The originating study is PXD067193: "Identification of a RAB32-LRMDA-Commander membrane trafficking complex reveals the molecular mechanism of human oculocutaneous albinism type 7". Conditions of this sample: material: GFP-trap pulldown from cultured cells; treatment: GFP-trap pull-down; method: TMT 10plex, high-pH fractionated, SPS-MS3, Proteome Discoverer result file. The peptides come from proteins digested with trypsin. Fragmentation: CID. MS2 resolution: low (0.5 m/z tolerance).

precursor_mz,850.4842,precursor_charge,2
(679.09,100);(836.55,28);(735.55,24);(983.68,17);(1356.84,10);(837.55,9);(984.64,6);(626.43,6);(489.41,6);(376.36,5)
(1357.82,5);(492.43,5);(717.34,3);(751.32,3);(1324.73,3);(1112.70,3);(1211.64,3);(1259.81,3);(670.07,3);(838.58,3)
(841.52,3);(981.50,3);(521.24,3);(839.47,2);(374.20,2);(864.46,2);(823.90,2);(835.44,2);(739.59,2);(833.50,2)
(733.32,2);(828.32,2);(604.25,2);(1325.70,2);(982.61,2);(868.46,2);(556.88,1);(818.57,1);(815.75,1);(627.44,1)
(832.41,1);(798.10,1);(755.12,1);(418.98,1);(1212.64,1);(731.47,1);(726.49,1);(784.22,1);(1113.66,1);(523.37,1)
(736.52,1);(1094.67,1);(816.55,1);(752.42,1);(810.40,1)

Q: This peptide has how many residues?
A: It has 12 residues.

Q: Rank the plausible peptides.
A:
* TEIPFEFPLHLK(tmt) [99%]

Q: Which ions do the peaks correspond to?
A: 376.36 is y1, 489.41 is y2, 492.43 is y6++, 626.43 is y3, 627.44 is y3 iso1, 670.07 is y9-H2O++, 679.09 is y9++, 717.34 is b6, 735.55 is y10++, 739.59 is y4, 836.55 is y5, 837.55 is y5 iso1, 841.52 is precursor-H2O++, 864.46 is b7, 983.68 is y6, 984.64 is y6 iso1, 1112.70 is y7, 1113.66 is y7 iso1, 1211.64 is b10, 1212.64 is b10 iso1, 1259.81 is y8, 1324.73 is b11, 1325.70 is b11 iso1, 1356.84 is y9, 1357.82 is y9 iso1

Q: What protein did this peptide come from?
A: Vacuolar protein sorting-associated protein 26C (VPS26C, O14972), residues 89 to 100.

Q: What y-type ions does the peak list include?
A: y1, y2, y3, y4, y5, y6, y7, y8, y9 and y10.

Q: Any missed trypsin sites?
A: Missed sites: 0.